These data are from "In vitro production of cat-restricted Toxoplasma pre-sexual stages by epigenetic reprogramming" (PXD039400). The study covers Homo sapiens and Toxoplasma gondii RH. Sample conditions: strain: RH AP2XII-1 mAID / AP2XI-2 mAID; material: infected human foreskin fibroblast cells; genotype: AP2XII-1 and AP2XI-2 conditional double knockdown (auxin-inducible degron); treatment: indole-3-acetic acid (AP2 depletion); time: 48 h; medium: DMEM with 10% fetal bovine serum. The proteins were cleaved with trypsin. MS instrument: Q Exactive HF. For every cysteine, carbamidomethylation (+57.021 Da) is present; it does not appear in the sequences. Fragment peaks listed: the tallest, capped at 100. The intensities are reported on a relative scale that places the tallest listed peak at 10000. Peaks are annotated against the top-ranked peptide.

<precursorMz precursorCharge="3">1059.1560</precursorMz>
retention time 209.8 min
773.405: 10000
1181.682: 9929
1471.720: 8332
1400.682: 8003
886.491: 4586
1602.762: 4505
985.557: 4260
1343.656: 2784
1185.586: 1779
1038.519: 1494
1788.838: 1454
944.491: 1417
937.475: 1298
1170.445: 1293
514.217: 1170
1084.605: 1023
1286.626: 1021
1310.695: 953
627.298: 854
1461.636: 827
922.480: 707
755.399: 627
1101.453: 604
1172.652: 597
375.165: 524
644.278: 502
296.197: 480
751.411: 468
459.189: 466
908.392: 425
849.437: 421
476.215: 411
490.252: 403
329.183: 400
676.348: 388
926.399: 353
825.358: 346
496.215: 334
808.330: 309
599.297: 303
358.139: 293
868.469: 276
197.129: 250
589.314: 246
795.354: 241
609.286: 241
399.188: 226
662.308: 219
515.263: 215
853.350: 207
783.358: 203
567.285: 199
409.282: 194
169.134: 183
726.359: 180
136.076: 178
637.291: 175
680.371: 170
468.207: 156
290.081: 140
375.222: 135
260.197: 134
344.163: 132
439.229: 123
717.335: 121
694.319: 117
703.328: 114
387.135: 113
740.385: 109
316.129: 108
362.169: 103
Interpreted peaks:
y2 260.197
y3 375.222
y4 490.252
y5 589.314
y6 676.348
y7 773.405
y8 886.491
y9 985.557
y10 1084.605
y11 1181.682
y12 1310.695
b3 375.165
b4 476.215
b6 825.358
b7 926.399
b11 1461.636
b13 2+ 853.350
y7-H2O 755.399
y8-H2O 868.469
b3-NH3 358.139
b4-NH3 459.189
b5-H2O 644.278
b6-NH3 808.330
b7-H2O 908.392
internal PV-CO 169.134
internal PV 197.129
internal EC 290.081
internal PVV 296.197
internal PYT-H2O 344.163
internal PYT 362.169
internal CEP 387.135
internal PSVD 399.188
internal PVVL 409.282
internal PSVDD 514.217
internal PSVDDL 627.298
imm Y 136.076
Proposed peptides:
* NPYTWYTKDEYDECEPVVLPSVDDLK (99%)
PTMs: only the fixed ones
Chemical formula: C143H207N31O49S
Mass error: +2.6 ppm
Backbone bonds with an ion: 17 of 25
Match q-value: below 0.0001
Species: Toxoplasma gondii
Observed mass: 3174.446 Da
Looks chimeric with: SLQWMAGGTFTGEALQYTR/2 at m/z 1059.01, with b3 329.183, y3 439.229, b4 515.263, y4 567.285, y5 680.371, b6 717.335, y6 751.411, y8 937.475, y9 1038.519, y10 1185.586, y12 1343.656, y13 1400.682, y14 1471.720, y15 1602.762, y16 1788.838